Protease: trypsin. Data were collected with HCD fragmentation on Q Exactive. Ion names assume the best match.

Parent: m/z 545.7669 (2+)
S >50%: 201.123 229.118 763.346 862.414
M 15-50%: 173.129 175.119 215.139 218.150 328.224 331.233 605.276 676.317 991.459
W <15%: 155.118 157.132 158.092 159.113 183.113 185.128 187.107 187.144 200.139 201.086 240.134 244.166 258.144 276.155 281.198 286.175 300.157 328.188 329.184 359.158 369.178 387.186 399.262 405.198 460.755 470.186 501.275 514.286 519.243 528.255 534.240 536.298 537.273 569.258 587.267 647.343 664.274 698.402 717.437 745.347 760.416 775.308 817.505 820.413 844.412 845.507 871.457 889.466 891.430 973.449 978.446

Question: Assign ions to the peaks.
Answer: 276.16: y2 +EK; 405.20: y3 +E; 534.24: y4 +E; 605.28: y5 +A; 676.32: y6 +A; 763.35: y7 +S; 862.41: y8 +V; 991.46: y9 +E; 229.12: b2 +VE; 328.19: b3 +V; 258.14: y2-H2O; 387.19: y3-H2O; 587.27: y5-H2O; 844.41: y8-H2O; 973.45: y9-H2O; 201.12: a2; 159.11: int VS-CO; 187.11: int VS; 201.09: int AE; 329.18: int VSAA; 359.16: int SAAE

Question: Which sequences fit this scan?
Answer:
1. VEVSAAEEEK [confident, 99%]

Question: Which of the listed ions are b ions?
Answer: b2 and b3.

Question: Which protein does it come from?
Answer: Heterogeneous nuclear ribonucleoprotein R-like isoform X1 (LOC104213308, A0A1U7VGV6, Nicotiana sylvestris), residues 43 to 52; number of other genes with the same peptide: 1.